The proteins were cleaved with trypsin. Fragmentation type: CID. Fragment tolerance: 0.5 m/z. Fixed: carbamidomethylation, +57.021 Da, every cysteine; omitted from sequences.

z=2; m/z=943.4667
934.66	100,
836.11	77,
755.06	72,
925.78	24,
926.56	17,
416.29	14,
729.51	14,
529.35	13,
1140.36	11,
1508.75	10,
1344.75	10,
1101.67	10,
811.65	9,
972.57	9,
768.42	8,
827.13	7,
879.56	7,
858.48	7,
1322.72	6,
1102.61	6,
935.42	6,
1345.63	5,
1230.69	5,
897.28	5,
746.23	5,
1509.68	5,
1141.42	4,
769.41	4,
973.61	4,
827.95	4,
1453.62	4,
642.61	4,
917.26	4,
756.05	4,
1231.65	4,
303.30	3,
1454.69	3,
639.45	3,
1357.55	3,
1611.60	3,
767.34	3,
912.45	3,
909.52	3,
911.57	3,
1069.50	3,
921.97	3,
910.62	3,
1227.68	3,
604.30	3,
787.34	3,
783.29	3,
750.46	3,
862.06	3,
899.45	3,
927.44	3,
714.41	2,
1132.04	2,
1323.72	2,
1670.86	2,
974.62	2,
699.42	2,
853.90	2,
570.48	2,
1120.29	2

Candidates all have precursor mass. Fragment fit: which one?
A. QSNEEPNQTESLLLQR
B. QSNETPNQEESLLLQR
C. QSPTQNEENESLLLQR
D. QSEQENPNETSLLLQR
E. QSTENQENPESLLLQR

C (QSPTQNEENESLLLQR).

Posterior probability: 99%
Annotation: y2 303.30, y3 416.29, y4 529.35, b6-NH3 639.45, y5 642.61, y6 729.51, b7-H2O 767.34, b7-NH3 768.42, b7-NH3 isotope 769.41, y14++ 836.11, y7 858.48, y15++ 879.56, parent-H2O++ 934.66, y8 972.57, y8 isotope 973.61, y9 1101.67, y9 isotope 1102.61, b10-NH3 1140.36, b10-NH3 isotope 1141.42, y10 1230.69, y10 isotope 1231.65, y11 1344.75, y11 isotope 1345.63, b12 1357.55, b13-NH3 1453.62, y14 1670.86